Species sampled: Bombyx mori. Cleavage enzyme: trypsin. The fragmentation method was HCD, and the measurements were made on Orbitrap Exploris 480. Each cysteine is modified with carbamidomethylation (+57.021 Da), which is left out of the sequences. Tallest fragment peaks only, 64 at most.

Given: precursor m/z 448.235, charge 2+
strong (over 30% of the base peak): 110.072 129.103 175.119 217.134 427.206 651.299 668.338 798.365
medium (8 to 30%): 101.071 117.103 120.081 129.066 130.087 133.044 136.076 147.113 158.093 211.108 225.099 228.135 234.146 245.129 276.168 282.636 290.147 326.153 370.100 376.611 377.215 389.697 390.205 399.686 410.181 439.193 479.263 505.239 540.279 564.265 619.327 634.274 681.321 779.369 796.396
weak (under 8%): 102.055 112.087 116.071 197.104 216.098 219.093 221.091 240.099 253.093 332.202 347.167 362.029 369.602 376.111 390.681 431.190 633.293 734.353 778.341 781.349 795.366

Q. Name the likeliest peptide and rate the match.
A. VQQYTTR (confidence 99%)

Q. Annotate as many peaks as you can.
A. 175.12 [y1]; 276.17 [y2]; 377.22 [y3]; 540.28 [y4]; 668.34 [y5]; 796.40 [y6]; 228.14 [b2]; 158.09 [y1-17]; 779.37 [y6-17]; 389.70 [y6-18^2]; 211.11 [b2-17]; 101.07 [Imm-Q]; 112.09 [Imm-R-17]; 136.08 [Imm-Y]

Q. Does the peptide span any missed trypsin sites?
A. Missed sites: 0.

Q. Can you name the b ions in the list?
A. b2.